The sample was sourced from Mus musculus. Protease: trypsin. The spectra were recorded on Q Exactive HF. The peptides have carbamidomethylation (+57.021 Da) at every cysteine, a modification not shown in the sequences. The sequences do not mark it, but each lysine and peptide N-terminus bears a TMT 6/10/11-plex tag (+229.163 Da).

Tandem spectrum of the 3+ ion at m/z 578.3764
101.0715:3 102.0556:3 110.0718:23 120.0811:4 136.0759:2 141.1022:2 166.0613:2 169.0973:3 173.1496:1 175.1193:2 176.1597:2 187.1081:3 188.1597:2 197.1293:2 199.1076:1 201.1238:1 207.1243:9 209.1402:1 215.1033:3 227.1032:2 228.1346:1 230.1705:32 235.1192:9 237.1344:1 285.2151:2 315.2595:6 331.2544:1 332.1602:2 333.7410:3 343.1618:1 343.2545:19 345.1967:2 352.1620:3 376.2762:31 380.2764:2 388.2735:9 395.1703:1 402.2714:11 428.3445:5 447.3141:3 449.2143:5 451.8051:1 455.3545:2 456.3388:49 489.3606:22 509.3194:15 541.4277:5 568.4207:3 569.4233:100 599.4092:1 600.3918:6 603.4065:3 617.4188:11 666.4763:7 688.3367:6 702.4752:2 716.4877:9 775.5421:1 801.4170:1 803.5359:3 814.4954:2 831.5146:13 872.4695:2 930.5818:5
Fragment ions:
y1	376.2762
y2	489.3606
y3	617.4188
y4	716.4877
y5	831.5146
y6	930.5818
b1	343.2545
b2	456.3388
b3	569.4233
b4	666.4763
b5	803.5359
b5^2	402.2714
b6^2	451.8051
b7^2	509.3194
y3-H2O	599.4092
y3-NH3	600.3918
y5-NH3	814.4954
a1	315.2595
a2	428.3445
a3	541.4277
a5	775.5421
VD-CO internal	187.1081
PH-CO internal	207.1243
HV-CO internal	209.1402
VD internal	215.1033
VQ internal	228.1346
PH internal	235.1192
HV internal	237.1344
DVQ internal	343.1618
HVD internal	352.1620
PHVD internal	449.2143
imm. Q	101.0715
imm. H	110.0718
cleaved tag	230.1705
Possible peptides:
* LILPHVDVQLK [99%]
Formula: C76[13C]8H143N17[15N]2O19; Precursor error: +3.3 ppm; Share of listed intensity explained: 85%; Bond coverage: 10 of 10; Protein match: Isocitrate dehydrogenase [NADP], mitochondrial (Idh2, P54071); Residues: 70-80; Organism: Mus musculus; Order taken from the database: none